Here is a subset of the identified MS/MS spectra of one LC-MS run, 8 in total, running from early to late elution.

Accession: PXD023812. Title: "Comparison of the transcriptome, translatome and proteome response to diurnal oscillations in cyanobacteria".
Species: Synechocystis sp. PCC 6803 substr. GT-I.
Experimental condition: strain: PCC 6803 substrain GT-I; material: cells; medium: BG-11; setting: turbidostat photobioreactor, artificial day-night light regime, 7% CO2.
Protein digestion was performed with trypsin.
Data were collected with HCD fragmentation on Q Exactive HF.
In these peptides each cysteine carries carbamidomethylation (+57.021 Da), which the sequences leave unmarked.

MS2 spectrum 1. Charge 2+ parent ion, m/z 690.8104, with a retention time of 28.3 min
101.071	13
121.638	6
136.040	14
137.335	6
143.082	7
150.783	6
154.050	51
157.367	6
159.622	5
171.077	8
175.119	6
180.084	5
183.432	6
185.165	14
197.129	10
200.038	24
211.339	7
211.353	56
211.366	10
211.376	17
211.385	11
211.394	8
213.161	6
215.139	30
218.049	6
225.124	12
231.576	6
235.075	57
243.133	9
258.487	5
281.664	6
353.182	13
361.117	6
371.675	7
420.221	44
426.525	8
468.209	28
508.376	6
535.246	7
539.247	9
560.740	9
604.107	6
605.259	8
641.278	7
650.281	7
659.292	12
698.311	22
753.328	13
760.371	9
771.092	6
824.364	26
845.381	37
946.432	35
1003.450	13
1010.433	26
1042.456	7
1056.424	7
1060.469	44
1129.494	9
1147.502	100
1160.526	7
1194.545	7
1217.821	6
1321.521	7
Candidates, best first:
#1 ELQDAAMQEAM[Oxidation]K - 0.85
#2 ELQDAAM[Oxidation]QEAMK - 0.05
These differ only in where the modification sits.
PTMs: oxidation on M11
Error: +0.1 ppm
Protein's organism: Synechocystis sp.
Observed mass: 1379.606 Da
Marked peaks, taking the likeliest candidate: 215.14 [a2]; 468.21 [b4-H2O]; 1010.43 [y9]; 824.36 [y7]; 353.18 [b3-H2O]; 101.07 [imm Q]; 753.33 [y6]; 225.12 [b2-H2O]; 243.13 [b2]; 560.74 [y10-H2O(2+)]; 539.25 [b5-H2O]; 760.37 [y7-CH4SO]; 605.26 [y5-NH3]
Probably co-isolated: SM[Oxidation]SGGTFYDSGTR, 2+, precursor 691.29. Ions: 175.12 [y1]; 235.08 [b2]; 420.22 [y4]; 535.25 [y5]; 698.31 [y6]; 845.38 [y7]; 946.43 [y8]; 1003.45 [y9]; 1060.47 [y10]; 1147.50 [y11]

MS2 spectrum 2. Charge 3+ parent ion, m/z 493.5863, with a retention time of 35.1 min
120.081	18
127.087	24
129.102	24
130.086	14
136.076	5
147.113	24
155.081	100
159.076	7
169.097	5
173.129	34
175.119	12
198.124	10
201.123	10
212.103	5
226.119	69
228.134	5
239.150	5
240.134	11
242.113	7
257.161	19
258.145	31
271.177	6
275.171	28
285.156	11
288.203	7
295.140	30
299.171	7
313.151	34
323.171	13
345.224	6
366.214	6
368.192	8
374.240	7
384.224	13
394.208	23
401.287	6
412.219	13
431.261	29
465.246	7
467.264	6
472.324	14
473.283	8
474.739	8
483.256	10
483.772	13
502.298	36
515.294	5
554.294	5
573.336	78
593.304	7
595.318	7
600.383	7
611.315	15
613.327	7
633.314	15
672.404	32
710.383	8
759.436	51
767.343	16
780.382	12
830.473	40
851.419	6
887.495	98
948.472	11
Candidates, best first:
#1 TVASTAPAFCQGIR - 0.90
PTMs: only the fixed ones
Error: +1.6 ppm
Protein's organism: Synechocystis sp.
Observed mass: 1477.737 Da
Marked peaks: 173.13 [a2]; 120.08 [imm F]; 633.31 [y5]; 175.12 [y1]; 780.38 [y6]; 948.47 [y8]; 201.12 [b2]; 473.28 [y4]; 474.74 [y8(2+)]; 288.20 [y2]; 345.22 [y3]; 851.42 [y7]; 271.18 [y2-NH3]

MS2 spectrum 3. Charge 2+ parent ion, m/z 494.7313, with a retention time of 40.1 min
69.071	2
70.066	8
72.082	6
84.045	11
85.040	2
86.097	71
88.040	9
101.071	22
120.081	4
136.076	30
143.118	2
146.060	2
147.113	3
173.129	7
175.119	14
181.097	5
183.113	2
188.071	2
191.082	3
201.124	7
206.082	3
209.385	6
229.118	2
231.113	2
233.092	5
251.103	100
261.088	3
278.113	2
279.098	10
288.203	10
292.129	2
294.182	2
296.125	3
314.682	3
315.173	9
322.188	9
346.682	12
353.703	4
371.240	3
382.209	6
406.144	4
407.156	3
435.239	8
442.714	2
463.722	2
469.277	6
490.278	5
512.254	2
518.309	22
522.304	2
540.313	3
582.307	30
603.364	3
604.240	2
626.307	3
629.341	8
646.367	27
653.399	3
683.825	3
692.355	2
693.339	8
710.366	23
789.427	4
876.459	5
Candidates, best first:
#1 DYQFM[Oxidation]LR - 0.99
PTMs: oxidation on M5
Error: -0.4 ppm
Protein's organism: Synechocystis sp.
Observed mass: 987.448 Da
Marked peaks: 251.10 [a2]; 86.10 [imm L/I]; 136.08 [imm Y]; 582.31 [y4]; 646.37 [y5-CH4SO]; 710.37 [y5]; 101.07 [imm Q]; 518.31 [y4-CH4SO]; 175.12 [y1]; 84.05 [imm Q-NH3]; 279.10 [b2]; 288.20 [y2]; 88.04 [a1]; 435.24 [y3]; 693.34 [y5-NH3]; 120.08 [imm F]; 371.24 [y3-CH4SO]; 261.09 [b2-H2O]; 407.16 [b3]; 292.13 [int. YQ]
Probably co-isolated: ISGELPFAR, 2+, precursor 495.27. Ions: 201.12 [b2]; 490.28 [y4]; 603.36 [y5]; 789.43 [y7]; 876.46 [y8]

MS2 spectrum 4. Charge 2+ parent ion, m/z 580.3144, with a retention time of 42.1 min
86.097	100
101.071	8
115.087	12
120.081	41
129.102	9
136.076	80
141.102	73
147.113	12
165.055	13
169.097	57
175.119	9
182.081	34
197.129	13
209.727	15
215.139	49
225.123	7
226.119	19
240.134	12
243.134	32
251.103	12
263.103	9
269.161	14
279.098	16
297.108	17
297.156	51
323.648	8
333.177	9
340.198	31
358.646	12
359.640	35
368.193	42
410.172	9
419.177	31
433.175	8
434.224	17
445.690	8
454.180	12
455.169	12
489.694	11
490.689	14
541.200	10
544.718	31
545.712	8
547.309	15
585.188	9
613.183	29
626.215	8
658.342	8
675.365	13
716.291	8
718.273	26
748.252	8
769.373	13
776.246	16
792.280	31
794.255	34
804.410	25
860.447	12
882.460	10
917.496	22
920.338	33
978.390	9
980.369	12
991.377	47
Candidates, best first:
#1 ELLEQLTADK - 0.99
PTMs: none
Error: +0.9 ppm
Protein's organism: Synechocystis sp.
Observed mass: 1158.614 Da
Marked peaks: 86.10 [imm L/I]; 215.14 [a2]; 243.13 [b2]; 804.41 [y7]; 917.50 [y8]; 434.22 [y4]; 547.31 [y5]; 675.37 [y6]; 147.11 [y1]; 333.18 [y3]; 129.10 [y1-H2O]; 658.34 [y6-NH3]; 101.07 [imm Q]; 225.12 [b2-H2O]

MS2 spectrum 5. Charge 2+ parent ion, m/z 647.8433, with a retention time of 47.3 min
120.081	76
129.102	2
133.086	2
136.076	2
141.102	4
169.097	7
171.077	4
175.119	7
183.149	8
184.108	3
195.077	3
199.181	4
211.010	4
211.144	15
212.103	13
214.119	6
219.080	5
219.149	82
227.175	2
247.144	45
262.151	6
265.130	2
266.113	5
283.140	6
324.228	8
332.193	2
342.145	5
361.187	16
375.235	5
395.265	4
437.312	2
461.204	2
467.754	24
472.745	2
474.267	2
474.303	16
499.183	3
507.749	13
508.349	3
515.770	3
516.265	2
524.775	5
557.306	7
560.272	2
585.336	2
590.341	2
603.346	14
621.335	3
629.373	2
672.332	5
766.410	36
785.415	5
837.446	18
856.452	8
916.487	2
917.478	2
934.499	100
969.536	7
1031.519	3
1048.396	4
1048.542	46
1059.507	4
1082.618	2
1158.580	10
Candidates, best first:
#1 FVNPAYEVLSR - 0.99
PTMs: none
Error: +0.2 ppm
Protein's organism: Synechocystis sp.
Observed mass: 1293.672 Da
Marked peaks: 934.50 [y8]; 219.15 [a2]; 120.08 [imm F]; 1048.54 [y9]; 247.14 [b2]; 766.41 [y6]; 467.75 [y8(2+)]; 837.45 [y7]; 361.19 [b3]; 474.30 [y4]; 603.35 [y5]; 212.10 [int. NP]; 175.12 [y1]; 169.10 [int. PA]; 283.14 [int. NPA]; 262.15 [y2]; 214.12 [int. VN]; 524.78 [y9(2+)]; 375.24 [y3]; 141.10 [int. PA-CO]; 1031.52 [y9-NH3]; 515.77 [y9-H2O(2+)]; 184.11 [int. NP-CO]; 461.20 [int. PAYE]; 516.27 [y9-NH3(2+)]; 917.48 [y8-NH3]; 585.34 [y5-H2O]; 560.27 [int. PAYEV]; 916.49 [y8-H2O]; 136.08 [imm Y]
Probably co-isolated: LPIIAIDGPAGAGK, 2+, precursor 646.88. Ions: 211.14 [b2]; 324.23 [b3]; 332.19 [y4]; 437.31 [b4]; 508.35 [b5]; 557.31 [y7]; 672.33 [y8]; 785.42 [y9]; 856.45 [y10]; 969.54 [y11]; 1082.62 [y12]

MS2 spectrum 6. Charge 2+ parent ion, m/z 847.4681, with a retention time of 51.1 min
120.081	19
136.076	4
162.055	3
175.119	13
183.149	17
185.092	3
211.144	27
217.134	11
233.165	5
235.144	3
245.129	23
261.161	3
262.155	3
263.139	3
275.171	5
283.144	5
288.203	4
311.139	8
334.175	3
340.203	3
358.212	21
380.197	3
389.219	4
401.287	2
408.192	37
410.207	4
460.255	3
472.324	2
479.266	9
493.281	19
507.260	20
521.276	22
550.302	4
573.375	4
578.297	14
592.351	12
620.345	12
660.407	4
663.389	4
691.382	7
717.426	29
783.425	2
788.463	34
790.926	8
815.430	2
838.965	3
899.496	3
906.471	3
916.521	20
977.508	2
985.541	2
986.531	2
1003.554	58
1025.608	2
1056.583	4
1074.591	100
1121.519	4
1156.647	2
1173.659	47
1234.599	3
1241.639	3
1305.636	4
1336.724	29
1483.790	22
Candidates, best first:
#1 LPFYVASQAGSTALIR - 0.99
PTMs: none
Error: +1.0 ppm
Protein's organism: Synechocystis sp.
Observed mass: 1692.922 Da
Marked peaks: 1074.59 [y11]; 1003.55 [y10]; 1173.66 [y12]; 408.19 [int. PFY]; 788.46 [y8]; 1336.72 [y13]; 717.43 [y7]; 211.14 [b2]; 245.13 [int. PF]; 521.28 [b4]; 1483.79 [y14]; 358.21 [b3]; 507.26 [int. PFYV]; 916.52 [y9]; 493.28 [a4]; 120.08 [imm F]; 183.15 [a2]; 578.30 [int. PFYVA]; 175.12 [y1]; 592.35 [a5]; 620.35 [b5]; 217.13 [int. PF-CO]; 790.93 [y15(2+)]; 311.14 [int. FY]; 691.38 [b6]; 283.14 [int. FY-CO]; 410.21 [int. FYV]; 573.38 [y5]; 136.08 [imm Y]; 288.20 [y2]; 663.39 [a6]; 1056.58 [y11-H2O]; 660.41 [y6]; 340.20 [b3-H2O]; 899.50 [y9-NH3]; 263.14 [int. YV]; 235.14 [int. YV-CO]; 906.47 [b8]; 334.18 [int. YVA]; 986.53 [y10-NH3]; 401.29 [y3]; 985.54 [y10-H2O]; 472.32 [y4]; 977.51 [b9]
Probably co-isolated: FLQALDDQLM[Oxidation]EVGAK, 2+, precursor 847.43. Ions: 261.16 [b2]; 275.17 [y3]; 389.22 [b3]; 460.26 [b4]; 1121.52 [y10]; 1234.60 [y11]; 1305.64 [y12]

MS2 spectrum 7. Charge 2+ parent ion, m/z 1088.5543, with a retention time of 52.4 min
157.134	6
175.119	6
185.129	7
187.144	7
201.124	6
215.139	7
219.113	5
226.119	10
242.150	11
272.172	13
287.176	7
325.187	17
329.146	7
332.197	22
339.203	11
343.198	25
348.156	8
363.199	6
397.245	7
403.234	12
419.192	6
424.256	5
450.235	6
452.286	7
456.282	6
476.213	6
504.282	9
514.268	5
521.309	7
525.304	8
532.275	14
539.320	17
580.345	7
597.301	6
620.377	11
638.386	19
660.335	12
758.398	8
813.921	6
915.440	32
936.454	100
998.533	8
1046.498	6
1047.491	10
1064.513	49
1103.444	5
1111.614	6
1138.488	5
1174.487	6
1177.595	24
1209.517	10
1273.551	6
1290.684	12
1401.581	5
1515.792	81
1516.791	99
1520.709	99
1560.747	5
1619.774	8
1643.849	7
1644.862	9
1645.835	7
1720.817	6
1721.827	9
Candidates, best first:
#1 TIQLTVPTIACEACAEAVTK - 0.90
PTMs: only the fixed ones
Error: +1.2 ppm
Protein's organism: Synechocystis sp.
Observed mass: 2175.094 Da
Marked peaks: 1520.71 [y14]; 343.20 [b3]; 638.39 [b6-H2O]; 325.19 [b3-H2O]; 539.32 [b5-H2O]; 1209.52 [y11]; 1721.83 [y16 iso1]; 1619.77 [y15]; 187.14 [a2]; 215.14 [b2]; 456.28 [b4]; 1720.82 [y16]; 1138.49 [y10]

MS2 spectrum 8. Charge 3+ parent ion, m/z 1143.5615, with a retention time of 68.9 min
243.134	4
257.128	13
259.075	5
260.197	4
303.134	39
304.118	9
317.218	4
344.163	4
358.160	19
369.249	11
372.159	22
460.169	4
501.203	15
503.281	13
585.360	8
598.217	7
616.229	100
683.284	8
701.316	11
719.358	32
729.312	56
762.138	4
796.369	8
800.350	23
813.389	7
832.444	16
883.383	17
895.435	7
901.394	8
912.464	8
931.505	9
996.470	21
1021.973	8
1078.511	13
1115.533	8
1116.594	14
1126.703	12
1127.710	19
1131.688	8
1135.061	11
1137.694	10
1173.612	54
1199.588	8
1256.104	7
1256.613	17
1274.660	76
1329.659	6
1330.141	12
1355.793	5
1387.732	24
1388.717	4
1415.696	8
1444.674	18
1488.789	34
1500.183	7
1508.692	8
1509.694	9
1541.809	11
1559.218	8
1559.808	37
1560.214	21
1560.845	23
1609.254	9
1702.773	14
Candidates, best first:
#1 LVVTQDDFNQLLEQYYAIREEWEAAQEK - 0.90
PTMs: none
Error: +1.6 ppm
Protein's organism: Synechocystis sp.
Observed mass: 3427.663 Da
Marked peaks: 1444.67 [y23(2+)]; 1256.61 [b11-NH3]; 1078.51 [y17(2+)]; 1135.06 [y18(2+)]; 1559.22 [y25(2+)]; 1021.97 [y16(2+)]; 1508.69 [y24(2+)]; 1256.10 [y20(2+)]; 1500.18 [y24-NH3(2+)]